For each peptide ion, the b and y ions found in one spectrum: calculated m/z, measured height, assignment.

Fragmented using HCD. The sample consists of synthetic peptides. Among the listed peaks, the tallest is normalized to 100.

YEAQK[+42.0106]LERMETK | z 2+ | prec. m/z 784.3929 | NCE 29
147.11,31 y1
248.16,78 y2
293.11,71 b2
364.15,33 b3
377.20,7 y3
530.77,7 b8++
602.82,25 y9++
638.34,100 y10++
662.31,6 b5
664.34,22 y5
702.86,36 y11++
775.40,65 b6
793.39,28 y6
906.47,57 y7
1060.54,12 b8
1076.58,64 y8
1191.58,10 b9
1204.64,20 y9
1275.67,37 y10
1320.63,67 b10
1421.67,11 b11

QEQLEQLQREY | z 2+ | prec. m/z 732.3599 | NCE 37
182.08,11 y1
258.11,66 b2
386.17,29 b3
467.22,49 y3
595.28,59 y4
628.29,1 b5
641.82,7 b10++
708.37,59 y5
836.43,81 y6
965.47,100 y7
1078.55,61 y8
1206.61,43 y9
1335.65,10 y10

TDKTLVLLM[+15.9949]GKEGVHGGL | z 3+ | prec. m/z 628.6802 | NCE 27
132.10,36 y1
189.12,18 y2
217.08,27 b2
246.14,18 y3
345.18,27 b3
383.20,45 y4
427.23,18 y9++
442.78,9 b8++
446.22,36 b4
500.75,36 y10++
539.29,18 y6
557.29,55 y11++
559.31,27 b5
613.83,45 y12++
658.38,36 b6
663.37,55 y13++
668.34,27 y7
719.91,64 y14++
751.42,18 b14++
770.43,100 y15++
771.46,64 b7
796.43,9 y8
834.48,27 y16++
853.45,55 y9
884.55,18 b8
1000.49,27 y10
1113.57,18 y11

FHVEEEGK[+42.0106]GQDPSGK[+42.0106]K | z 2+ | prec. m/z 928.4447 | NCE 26
147.11,5 y1
285.13,72 b2
374.24,6 y3
384.20,38 b3
513.25,17 b4
558.32,100 y5
642.29,7 b5
673.35,8 y6
771.33,16 b6
828.35,5 b7
854.91,22 y15++
855.39,20 b15++
858.43,33 y8
998.46,27 b8
1028.54,5 y9
1085.56,28 y10
1183.54,12 b10
1214.60,17 y11
1298.56,60 b11
1343.64,15 y12
1472.69,31 y13
1571.75,43 y14

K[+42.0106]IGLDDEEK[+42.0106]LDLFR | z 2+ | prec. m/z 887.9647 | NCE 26
175.12,8 y1
284.20,38 b2
322.19,9 y2
341.22,23 b3
435.27,14 y3
454.30,10 b4
550.30,22 y4
569.33,9 b5
663.38,15 y5
684.36,4 b6
746.37,9 y12++
802.91,10 y13++
813.40,2 b7
833.49,14 y6
942.44,4 b8
962.53,11 y7
1091.57,11 y8
1112.55,4 b9
1206.60,24 y9
1225.63,5 b10
1321.63,46 y10
1340.66,4 b11
1434.71,10 y11
1491.73,100 y12
1604.82,6 y13

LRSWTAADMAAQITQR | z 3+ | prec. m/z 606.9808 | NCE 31
175.12,19 y1
270.19,3 b2
303.18,16 y2
322.68,2 b5++
323.19,5 y5++
358.20,5 b6++
358.71,6 y6++
393.72,7 b7++
394.22,4 y7++
404.23,76 y3
451.23,33 b8++
459.74,3 y8++
516.75,13 b9++
517.31,72 y4
543.30,5 b4
552.27,12 b10++
552.78,5 y10++
587.79,3 b11++
588.30,3 y11++
644.35,12 b5
645.37,75 y5
708.36,2 b13++
715.39,20 b6
716.40,100 y6
786.43,13 b7
787.44,57 y7
901.45,94 b8
918.48,8 y8
1032.49,22 b9
1033.51,19 y9
1103.53,15 b10
1104.55,9 y10
1174.57,8 b11
1175.58,6 y11
1302.63,5 b12

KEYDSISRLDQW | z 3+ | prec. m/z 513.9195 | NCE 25
205.10,26 y1
258.14,1 b2
333.16,1 y2
421.21,2 b3
490.25,13 b8++
536.24,8 b4
546.79,8 b9++
604.30,42 b10++
623.27,37 b5
668.33,100 b11++
717.37,2 y5
736.35,5 b6
804.40,16 y6

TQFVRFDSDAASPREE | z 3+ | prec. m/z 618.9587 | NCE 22
230.11,45 b2
265.63,4 y4++
309.15,8 y5++
344.67,4 y6++
377.18,5 b3
380.19,3 y7++
447.73,4 b7++
491.24,3 b8++
530.26,26 y4
548.76,18 b9++
584.28,26 b10++
617.29,34 y5
619.79,21 b11++
663.31,9 b12++
688.33,28 y6
690.31,7 y12++
739.85,14 y13++
759.36,7 y7
813.38,100 y14++
874.39,3 y8
877.41,1 y15++
894.45,3 b7
961.42,3 y9
1096.51,4 b9
1167.54,3 b10

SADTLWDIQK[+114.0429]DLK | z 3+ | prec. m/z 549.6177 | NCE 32
147.11,37 y1
159.08,65 b2
260.20,52 y2
274.10,20 b3
373.21,4 y5++
375.15,23 b4
375.22,13 y3
429.76,5 y6++
488.24,13 b5
580.31,29 y8++
617.36,47 y4
636.85,9 y9++
674.31,4 b6
687.37,3 y10++
744.89,5 y11++
745.42,58 y5
789.34,8 b7
858.50,49 y6
973.53,100 y7
1159.61,66 y8
1272.69,4 y9